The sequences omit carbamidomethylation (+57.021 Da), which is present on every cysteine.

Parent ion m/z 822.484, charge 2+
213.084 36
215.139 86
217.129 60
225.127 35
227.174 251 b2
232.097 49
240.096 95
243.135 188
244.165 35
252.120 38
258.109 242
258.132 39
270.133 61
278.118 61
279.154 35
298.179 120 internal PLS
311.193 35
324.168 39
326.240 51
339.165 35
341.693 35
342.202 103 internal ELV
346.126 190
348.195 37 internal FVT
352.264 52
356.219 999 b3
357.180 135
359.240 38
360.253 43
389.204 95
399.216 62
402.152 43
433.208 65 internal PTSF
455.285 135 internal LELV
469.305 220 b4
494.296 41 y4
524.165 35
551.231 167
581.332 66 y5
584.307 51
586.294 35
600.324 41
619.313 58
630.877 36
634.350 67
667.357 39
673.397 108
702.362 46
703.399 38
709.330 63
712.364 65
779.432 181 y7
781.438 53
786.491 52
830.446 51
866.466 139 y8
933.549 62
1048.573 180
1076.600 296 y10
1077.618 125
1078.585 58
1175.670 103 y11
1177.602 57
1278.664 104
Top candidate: ILELVPLSPTSFVTK
ID confidence: 0.99
PTMs: none; Theoretical neutral mass: 1642.9546 Da; Organism: Saccharomyces cerevisiae

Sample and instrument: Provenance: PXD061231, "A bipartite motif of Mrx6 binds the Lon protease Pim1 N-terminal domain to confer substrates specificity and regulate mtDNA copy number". Sample from Saccharomyces cerevisiae. The sample: material: mitochondria. The digest was prepared with trypsin. Analysis was carried out on impact II. Fragment m/z values are singly charged equivalents where a charge could be assigned, and as recorded otherwise.